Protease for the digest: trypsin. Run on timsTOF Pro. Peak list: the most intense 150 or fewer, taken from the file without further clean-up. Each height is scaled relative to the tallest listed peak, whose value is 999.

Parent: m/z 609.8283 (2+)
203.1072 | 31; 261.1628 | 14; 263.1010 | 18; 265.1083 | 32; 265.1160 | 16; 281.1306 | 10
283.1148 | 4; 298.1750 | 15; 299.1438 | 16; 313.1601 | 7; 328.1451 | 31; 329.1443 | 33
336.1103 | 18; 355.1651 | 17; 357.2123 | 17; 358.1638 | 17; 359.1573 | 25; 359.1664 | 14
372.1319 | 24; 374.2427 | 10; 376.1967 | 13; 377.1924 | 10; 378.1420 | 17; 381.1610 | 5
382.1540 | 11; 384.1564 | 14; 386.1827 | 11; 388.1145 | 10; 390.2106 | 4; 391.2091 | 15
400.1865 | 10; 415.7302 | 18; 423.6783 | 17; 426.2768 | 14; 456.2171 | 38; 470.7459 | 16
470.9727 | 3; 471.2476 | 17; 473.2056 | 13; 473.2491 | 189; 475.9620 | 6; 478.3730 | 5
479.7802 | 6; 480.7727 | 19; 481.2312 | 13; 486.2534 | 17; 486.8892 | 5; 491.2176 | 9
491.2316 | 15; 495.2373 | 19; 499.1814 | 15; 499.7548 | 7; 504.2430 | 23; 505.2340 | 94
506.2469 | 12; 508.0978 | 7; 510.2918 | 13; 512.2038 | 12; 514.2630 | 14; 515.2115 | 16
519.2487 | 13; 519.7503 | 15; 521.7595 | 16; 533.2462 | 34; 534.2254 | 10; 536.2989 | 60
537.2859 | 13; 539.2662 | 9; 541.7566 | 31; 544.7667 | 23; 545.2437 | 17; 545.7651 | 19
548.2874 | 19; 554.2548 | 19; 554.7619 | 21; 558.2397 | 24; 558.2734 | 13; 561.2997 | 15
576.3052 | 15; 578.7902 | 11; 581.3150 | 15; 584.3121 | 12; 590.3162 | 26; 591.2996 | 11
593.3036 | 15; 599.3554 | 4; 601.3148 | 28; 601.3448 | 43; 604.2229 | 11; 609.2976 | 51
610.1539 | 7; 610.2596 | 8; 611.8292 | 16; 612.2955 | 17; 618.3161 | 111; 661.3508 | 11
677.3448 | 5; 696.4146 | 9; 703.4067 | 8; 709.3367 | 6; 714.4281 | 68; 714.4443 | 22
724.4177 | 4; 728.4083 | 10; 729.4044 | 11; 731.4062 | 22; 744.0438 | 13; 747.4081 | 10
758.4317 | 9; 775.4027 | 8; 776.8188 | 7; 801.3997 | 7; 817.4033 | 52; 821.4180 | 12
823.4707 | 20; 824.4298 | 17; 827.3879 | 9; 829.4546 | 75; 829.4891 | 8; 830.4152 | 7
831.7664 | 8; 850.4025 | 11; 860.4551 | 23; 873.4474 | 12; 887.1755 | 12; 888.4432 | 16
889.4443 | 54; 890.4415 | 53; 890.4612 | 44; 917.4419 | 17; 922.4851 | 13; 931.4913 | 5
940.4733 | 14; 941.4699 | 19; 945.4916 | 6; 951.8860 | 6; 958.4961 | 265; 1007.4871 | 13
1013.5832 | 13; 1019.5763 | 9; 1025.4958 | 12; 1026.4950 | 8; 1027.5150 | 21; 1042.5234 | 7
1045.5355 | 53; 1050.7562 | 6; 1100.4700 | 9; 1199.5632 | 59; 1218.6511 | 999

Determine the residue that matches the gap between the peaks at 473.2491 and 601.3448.
Here the gap is 128.0957, a match for lysine (K) with its residue mass of 128.0950.

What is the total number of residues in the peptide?
It contains 10 residues.

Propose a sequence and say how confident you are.
FIEDLKPSNR
Assignment confidence: 0.99

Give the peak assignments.
376.1967 [y3], 473.2491 [y4], 601.3448 [y5], 714.4281 [y6], 829.4546 [y7], 958.4961 [y8], 536.2989 [y9++], 261.1628 [b2], 390.2106 [b3], 505.2340 [b4], 618.3161 [b5], 456.2171 [y4-NH3], 584.3121 [y5-NH3], 696.4146 [y6-H2O], 941.4699 [y8-NH3], 470.7459 [y8-H2O++], 471.2476 [y8-NH3++], 728.4083 [b6-H2O], 1027.5150 [b9-NH3], 514.2630 [b9-NH3++], 601.3148 [parent-NH3++], 1218.6511 [parent], 357.2123 [internal DLK], 358.1638 [internal IED], 426.2768 [internal LKPS]

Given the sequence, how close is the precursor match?
Calculation gives m/z 609.8275, hence an error of +1.3 ppm.